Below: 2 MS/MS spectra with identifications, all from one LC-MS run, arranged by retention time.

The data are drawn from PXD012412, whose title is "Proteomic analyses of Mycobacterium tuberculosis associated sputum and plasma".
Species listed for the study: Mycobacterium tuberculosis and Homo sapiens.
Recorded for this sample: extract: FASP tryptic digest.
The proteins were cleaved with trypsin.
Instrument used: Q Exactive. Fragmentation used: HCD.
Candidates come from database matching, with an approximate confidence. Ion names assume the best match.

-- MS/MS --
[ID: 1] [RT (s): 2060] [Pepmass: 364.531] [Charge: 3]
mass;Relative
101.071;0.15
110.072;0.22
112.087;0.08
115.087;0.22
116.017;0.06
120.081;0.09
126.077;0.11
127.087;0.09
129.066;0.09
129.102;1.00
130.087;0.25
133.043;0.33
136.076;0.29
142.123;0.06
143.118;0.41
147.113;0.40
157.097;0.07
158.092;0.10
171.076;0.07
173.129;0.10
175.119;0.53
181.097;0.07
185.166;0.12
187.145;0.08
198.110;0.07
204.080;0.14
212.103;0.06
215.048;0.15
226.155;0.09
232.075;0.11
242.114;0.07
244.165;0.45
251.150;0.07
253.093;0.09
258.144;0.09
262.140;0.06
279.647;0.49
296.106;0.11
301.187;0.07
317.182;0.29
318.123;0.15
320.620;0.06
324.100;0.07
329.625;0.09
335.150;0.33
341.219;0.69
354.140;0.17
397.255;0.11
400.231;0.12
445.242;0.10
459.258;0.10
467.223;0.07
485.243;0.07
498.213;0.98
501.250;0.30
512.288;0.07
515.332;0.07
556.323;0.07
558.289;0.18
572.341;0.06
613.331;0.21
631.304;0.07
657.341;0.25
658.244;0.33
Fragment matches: y1+ +K (147.113), y2+ +P (244.165), y3+ +P (341.219), y4+ +C(cam) (501.250), y6+ +GV (657.341), y1-H2O+ (129.102), y1-NH3+ (130.087), y2-H2O+ (226.155), immonium F (120.081), immonium C(cam) (133.043)
Top hit: SFKAGVC(cam)PPK via the M+1 peak (firm)
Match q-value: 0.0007; Protein match: Antileukoproteinase (SLPI, P03973); Protein positions: 29-38

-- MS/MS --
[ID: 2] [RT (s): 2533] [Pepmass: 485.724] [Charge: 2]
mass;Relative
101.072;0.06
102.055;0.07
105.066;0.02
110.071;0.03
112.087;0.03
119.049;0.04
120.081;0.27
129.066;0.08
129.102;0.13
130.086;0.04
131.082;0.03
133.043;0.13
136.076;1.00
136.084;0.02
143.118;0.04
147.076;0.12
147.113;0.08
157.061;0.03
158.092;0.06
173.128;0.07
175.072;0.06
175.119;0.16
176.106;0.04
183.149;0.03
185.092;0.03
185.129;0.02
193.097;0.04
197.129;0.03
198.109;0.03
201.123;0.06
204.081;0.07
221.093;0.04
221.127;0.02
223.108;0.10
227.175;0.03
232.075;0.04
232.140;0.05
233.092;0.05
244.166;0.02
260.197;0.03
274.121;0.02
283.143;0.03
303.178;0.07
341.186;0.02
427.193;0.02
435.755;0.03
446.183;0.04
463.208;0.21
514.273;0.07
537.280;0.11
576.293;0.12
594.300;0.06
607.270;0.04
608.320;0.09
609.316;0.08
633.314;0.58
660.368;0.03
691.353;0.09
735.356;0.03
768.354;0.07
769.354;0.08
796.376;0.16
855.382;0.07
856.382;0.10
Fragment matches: y1+ +R (175.119), y2+ +G (232.140), y3+ +A (303.178), y4+ +C(cam) (463.208), y5+ +L (576.293), y6+ +G (633.314), y7+ +Y (796.376), b2+ +SS (175.072), y1-NH3+ (158.092), y4-NH3+ (446.183), b2-H2O+ (157.061), a2+ (147.076), int AG-CO (101.072), int AG (129.066), int YG-CO (193.097), int C(cam)A-CO (204.081), int YG (221.093), int C(cam)A (232.075), int LC(cam) (274.121), immonium R-NH3 (112.087), immonium C(cam) (133.043), immonium Y (136.076)
Top hit: SSYGLC(cam)AGR (firm)
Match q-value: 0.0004; Protein match: Scavenger receptor cysteine-rich domain-containing protein DMBT1 (DMBT1, Q9UGM3); Protein positions: 1890-1898